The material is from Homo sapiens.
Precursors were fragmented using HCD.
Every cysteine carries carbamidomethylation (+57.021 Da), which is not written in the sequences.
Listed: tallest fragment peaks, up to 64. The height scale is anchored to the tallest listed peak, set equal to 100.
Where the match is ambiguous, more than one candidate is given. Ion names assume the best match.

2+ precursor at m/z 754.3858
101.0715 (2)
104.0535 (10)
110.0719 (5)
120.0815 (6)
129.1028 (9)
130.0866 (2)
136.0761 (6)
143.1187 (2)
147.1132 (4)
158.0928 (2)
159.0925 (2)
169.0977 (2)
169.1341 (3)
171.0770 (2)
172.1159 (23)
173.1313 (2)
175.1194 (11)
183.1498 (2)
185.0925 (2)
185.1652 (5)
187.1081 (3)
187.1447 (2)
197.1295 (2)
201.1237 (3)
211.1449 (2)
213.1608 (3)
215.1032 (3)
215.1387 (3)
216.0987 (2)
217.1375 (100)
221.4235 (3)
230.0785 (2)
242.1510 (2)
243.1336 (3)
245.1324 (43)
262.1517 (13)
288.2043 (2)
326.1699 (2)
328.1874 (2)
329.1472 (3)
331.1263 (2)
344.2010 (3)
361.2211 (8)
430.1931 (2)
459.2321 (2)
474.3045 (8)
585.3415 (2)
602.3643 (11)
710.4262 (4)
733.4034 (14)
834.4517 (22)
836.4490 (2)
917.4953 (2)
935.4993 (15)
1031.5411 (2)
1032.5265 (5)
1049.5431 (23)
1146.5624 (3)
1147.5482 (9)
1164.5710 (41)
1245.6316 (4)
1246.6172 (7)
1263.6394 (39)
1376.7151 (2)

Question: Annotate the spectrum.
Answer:
  101.0715 Q immonium
  104.0535 M immonium
  158.0928 y1-NH3+
  169.0977 int. VS-H2O
  175.1194 y1+
  185.1652 int. IV-CO
  187.1081 int. VS
  213.1608 int. IV
  215.1032 int. VD
  216.0987 int. NT
  217.1375 a2+
  230.0785 int. DN
  242.1510 int. QL
  245.1324 b2+
  262.1517 y2+
  328.1874 int. IVD
  329.1472 int. VDN
  331.1263 int. DNT
  344.2010 b3+
  361.2211 y3+
  430.1931 int. VDNT
  459.2321 b4+
  474.3045 y4+
  585.3415 y5-NH3+
  602.3643 y5+
  733.4034 y6+
  834.4517 y7+
  917.4953 y8-H2O+
  935.4993 y8+
  1031.5411 y9-H2O+
  1049.5431 y9+
  1146.5624 y10-H2O+
  1147.5482 b10+
  1164.5710 y10+
  1245.6316 y11-H2O+
  1246.6172 b11+
  1263.6394 y11+
  1376.7151 y12+

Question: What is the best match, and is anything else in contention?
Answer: MIVDNTTMQLVSR 0.99